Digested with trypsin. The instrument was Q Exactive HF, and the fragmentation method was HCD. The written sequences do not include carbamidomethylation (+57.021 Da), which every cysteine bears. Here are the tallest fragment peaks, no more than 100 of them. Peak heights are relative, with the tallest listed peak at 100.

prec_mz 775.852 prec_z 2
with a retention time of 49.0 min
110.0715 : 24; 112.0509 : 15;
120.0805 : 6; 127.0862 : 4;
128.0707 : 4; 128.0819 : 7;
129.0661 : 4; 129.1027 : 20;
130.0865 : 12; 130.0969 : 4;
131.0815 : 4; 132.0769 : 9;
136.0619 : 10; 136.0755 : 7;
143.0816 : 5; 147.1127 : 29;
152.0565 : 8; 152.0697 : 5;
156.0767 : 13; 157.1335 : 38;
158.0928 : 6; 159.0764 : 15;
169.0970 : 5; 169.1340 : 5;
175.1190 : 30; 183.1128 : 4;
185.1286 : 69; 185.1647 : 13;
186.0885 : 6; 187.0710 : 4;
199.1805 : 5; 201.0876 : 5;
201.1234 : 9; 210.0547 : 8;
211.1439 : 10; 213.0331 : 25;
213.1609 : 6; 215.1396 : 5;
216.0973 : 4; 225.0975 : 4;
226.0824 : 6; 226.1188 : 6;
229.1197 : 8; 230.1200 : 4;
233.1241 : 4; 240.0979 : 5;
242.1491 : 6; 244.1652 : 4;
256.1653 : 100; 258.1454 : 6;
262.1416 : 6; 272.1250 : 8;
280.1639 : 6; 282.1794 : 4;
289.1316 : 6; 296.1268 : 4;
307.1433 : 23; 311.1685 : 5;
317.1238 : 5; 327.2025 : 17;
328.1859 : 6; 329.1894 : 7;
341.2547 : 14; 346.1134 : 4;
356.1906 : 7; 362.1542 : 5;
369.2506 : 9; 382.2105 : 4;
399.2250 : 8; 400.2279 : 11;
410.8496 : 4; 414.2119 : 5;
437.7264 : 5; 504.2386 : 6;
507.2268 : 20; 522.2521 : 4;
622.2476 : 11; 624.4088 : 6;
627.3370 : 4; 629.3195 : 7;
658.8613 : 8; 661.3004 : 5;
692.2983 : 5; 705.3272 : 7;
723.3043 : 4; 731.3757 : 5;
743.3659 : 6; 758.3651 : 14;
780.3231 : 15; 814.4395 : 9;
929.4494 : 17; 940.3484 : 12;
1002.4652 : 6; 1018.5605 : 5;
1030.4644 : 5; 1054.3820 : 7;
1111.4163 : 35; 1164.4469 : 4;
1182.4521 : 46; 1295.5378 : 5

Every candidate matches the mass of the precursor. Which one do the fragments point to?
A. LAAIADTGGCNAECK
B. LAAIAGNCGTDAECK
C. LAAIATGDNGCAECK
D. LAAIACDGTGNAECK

B fits best.

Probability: 0.99
Matched peaks:
129.0661	internal AG
129.1027	y1-H2O
130.0865	y1-NH3
131.0815	internal GT-CO
143.0816	internal AA
147.1127	y1
157.1335	a2
159.0764	internal GT
185.1286	b2
187.0710	internal DA
201.0876	internal AE
242.1491	internal IAG
256.1653	b3
289.1316	y2-H2O
307.1433	y2
327.2025	internal AAIA
341.2547	a4
356.1906	internal IAGN
369.2506	b4
507.2268	y4
622.2476	y5
723.3043	y6
780.3231	y7
929.4494	b10
940.3484	y8
1054.3820	y9
1111.4163	y10
1164.4469	y11-H2O
1182.4521	y11
1295.5378	y12